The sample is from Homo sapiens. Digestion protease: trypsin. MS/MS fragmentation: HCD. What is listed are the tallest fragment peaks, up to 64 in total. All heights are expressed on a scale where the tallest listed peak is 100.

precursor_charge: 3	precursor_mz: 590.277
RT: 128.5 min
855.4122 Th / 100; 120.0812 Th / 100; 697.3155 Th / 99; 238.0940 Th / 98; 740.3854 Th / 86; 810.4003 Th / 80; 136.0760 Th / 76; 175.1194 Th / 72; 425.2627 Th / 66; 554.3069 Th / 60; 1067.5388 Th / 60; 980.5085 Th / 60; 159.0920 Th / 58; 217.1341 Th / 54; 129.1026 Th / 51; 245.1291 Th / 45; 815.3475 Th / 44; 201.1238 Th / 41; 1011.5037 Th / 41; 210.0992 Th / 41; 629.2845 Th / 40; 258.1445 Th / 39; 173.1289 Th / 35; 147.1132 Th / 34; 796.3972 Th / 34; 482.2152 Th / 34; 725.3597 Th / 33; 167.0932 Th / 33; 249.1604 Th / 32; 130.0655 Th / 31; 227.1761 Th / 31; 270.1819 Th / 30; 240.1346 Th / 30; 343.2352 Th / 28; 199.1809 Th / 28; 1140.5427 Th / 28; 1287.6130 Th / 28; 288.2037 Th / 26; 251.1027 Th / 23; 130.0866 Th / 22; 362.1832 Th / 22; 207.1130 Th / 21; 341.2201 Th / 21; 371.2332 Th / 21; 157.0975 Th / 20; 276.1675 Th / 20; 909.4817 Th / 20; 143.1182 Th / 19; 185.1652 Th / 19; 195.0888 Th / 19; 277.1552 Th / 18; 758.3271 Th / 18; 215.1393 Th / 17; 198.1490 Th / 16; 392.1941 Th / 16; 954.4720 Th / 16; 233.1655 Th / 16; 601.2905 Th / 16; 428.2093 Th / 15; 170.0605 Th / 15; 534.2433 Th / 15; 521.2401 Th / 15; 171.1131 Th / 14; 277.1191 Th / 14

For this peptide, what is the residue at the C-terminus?
Arginine, written R.

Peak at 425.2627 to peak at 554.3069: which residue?
The observed gap, 129.0442, agrees with the residue mass of glutamate (E), 129.0426.

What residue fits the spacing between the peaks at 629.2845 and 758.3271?
The separation is 129.0426, consistent with glutamate (E) at residue mass 129.0426.

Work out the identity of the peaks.
y1 +R	175.1194
y2 +I	288.2037
y3 +H	425.2627
y4 +E	554.3069
y5 +W	740.3854
y6 +D	855.4122
y6^2+	428.2093
y7 +V	954.4720
y8 +G	1011.5037
y9 +E	1140.5427
y10 +F	1287.6130
b2 +[Carbamyl]-GH	238.0940
b4 +PF	482.2152
b5 +F	629.2845
b6 +E	758.3271
b7 +G	815.3475
y5-17^2+	362.1832
a2	210.0992
a5	601.2905
internal GV-28	129.1026
internal GV	157.0975
internal PF-28	217.1341
internal PF	245.1291
internal FE	277.1191
internal PFFE	521.2401
imm. F	120.0812
imm. W	159.0920

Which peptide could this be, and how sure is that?
[Carbamyl]-GHPFFEGVDWEHIR (99%)

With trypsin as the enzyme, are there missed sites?
None.

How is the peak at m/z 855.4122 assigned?
What appears at m/z 855.4122 is y6, namely the last 6 residues (DWEHIR), charge 1+.